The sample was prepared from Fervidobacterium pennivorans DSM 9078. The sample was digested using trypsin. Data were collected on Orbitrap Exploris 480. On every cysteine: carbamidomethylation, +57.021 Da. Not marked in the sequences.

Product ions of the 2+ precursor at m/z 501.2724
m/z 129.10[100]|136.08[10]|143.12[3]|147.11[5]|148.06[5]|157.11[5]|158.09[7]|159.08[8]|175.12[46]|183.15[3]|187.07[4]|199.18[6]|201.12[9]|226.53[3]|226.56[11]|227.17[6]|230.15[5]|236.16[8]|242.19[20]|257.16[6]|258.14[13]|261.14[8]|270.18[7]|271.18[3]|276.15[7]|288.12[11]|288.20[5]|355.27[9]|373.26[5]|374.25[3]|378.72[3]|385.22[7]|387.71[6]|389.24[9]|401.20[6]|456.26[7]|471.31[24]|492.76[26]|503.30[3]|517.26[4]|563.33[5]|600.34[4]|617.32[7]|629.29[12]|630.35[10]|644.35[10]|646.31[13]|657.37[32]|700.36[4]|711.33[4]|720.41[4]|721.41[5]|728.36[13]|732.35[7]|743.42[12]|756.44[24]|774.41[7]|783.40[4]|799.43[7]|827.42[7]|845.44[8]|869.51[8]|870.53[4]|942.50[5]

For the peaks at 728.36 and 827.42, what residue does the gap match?
Between the peaks lies a gap of 99.06, matching valine (V), for which the residue mass is 99.07.

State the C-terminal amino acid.
Arginine (R)

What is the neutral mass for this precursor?
(m/z − 1.00728) × 2 = 1000.530 Da.

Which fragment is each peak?
175.12 is y_1 | 373.26 is y_3 | 617.32 is y_5 | 732.35 is y_6 | 845.44 is y_7 | 385.22 is b_3 | 629.29 is b_5 | 728.36 is b_6 | 827.42 is b_7 | 157.11 is y_1-H2O | 158.09 is y_1-NH3 | 257.16 is y_2-NH3 | 711.33 is b_6-NH3 | 700.36 is a_6 | 799.43 is a_7 | 492.76 is p-NH3^2+

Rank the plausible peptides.
RIDDEVVR (confidence 99%)